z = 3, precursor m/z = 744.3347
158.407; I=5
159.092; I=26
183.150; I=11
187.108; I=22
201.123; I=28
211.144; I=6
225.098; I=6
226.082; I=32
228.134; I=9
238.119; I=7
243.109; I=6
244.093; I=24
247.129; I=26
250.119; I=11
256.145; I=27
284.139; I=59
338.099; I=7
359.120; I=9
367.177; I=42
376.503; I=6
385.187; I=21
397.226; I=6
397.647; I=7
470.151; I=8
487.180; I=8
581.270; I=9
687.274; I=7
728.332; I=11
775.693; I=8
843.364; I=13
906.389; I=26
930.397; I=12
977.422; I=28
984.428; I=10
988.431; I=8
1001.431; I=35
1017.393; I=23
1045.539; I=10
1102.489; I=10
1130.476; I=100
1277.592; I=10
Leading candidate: IGGDTHFDSAEPWTVQNEDL 90%
PTMs: none | Formula: C97H139N25O36 | Bonds covered: 8 of 19 | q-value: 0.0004 | From protein: Matrix metalloproteinase-14 (Mmp14, P53690) | Taxon: Mus musculus | Stretches of unproven order: I1-G3, D4-H6, P12-E18, D19-L20
Annotation:
158.407; I=5 none
159.092; I=26 imm(W)
183.150; I=11 none
187.108; I=22 none
201.123; I=28 none
211.144; I=6 none
225.098; I=6 none
226.082; I=32 none
228.134; I=9 b3
238.119; I=7 none
243.109; I=6 none
244.093; I=24 none
247.129; I=26 y2
250.119; I=11 none
256.145; I=27 none
284.139; I=59 none
338.099; I=7 none
359.120; I=9 int(NED)
367.177; I=42 int(PWT-H2O)
376.503; I=6 none
385.187; I=21 int(PWT)
397.226; I=6 none
397.647; I=7 none
470.151; I=8 none
487.180; I=8 int(QNED)
581.270; I=9 b6
687.274; I=7 none
728.332; I=11 b7
775.693; I=8 none
843.364; I=13 b8
906.389; I=26 none
930.397; I=12 b9
977.422; I=28 none
984.428; I=10 b18-NH3(2+)
988.431; I=8 none
1001.431; I=35 b10
1017.393; I=23 none
1045.539; I=10 none
1102.489; I=10 none
1130.476; I=100 b11
1277.592; I=10 none

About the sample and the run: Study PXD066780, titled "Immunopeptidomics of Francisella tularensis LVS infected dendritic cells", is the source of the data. Which protease was used? None; the peptides were measured undigested. For these measurements the instrument was Q Exactive.